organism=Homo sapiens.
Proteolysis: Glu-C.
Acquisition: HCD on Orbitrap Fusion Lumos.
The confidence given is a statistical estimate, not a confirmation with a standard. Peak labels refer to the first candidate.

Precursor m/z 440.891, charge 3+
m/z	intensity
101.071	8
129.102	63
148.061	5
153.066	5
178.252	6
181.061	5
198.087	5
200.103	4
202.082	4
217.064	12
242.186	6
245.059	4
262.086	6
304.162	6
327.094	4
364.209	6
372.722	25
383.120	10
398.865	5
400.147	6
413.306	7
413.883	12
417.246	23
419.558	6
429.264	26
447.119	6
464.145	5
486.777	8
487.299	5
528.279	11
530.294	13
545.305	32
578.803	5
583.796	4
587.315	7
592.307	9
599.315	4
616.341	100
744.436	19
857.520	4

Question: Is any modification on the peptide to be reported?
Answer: Yes. Mods: oxidation on M1.

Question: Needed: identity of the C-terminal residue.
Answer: E, that is, glutamate.

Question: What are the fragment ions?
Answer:
y1: 148.061
y2: 304.162
y3: 417.246
y4: 545.305
y5: 616.341
y6: 744.436
y6 2+: 372.722
y7: 857.520
y7 2+: 429.264
y8 2+: 486.777
y9 2+: 530.294
b2: 262.086
b4: 464.145
y4-NH3: 528.279
y5-NH3: 599.315
y6-NH3 2+: 364.209
b2-CH4SO: 198.087
b2-NH3: 245.059
b4-CH4SO: 400.147
b4-NH3: 447.119
parent-CH4SO 3+: 419.558
AQ internal: 200.103
NS internal: 202.082
LK internal: 242.186
immonium Q: 101.071

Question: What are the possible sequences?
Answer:
1. M[Oxidation]NSDLKAQLRE: 0.99

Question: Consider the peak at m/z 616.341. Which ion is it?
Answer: At m/z 616.341: y5, corresponding to the last 5 residues (AQLRE), charge 1+.

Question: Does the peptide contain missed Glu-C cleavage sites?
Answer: No missed sites.

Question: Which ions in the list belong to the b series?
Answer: b2 and b4.